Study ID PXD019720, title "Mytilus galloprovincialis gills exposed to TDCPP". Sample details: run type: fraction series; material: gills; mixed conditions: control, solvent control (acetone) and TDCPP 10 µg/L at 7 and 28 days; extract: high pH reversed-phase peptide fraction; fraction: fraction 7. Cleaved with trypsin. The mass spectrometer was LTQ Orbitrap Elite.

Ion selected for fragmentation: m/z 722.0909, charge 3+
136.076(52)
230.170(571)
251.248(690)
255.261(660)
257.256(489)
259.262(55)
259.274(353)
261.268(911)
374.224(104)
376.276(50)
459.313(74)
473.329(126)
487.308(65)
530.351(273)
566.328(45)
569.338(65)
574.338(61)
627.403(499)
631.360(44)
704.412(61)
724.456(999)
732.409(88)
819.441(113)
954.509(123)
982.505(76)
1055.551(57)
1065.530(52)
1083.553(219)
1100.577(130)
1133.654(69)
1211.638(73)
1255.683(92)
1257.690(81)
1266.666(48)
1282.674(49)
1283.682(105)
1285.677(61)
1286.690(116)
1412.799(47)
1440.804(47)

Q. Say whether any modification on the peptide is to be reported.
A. Yes; a TMT 6/10/11-plex tag on the N-terminus, a TMT 6/10/11-plex tag on K10 and a TMT 6/10/11-plex tag on K15.

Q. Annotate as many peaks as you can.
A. [(724.46, "y5"), (230.17, "tag ion"), (627.40, "y4"), (530.35, "y3"), (1083.55, "b9"), (473.33, "y2"), (954.51, "a8"), (819.44, "b7"), (374.22, "b2"), (732.41, "b6"), (982.51, "b8"), (459.31, "a3"), (487.31, "b3"), (574.34, "b4"), (704.41, "a6"), (1055.55, "a9"), (136.08, "imm(Y)"), (376.28, "y1"), (1440.80, "b10"), (631.36, "b5")]

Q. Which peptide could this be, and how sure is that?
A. (+229.16)-GSISGTSYTK(+229.16)PPGPK(+229.16)
Probability correct: 0.99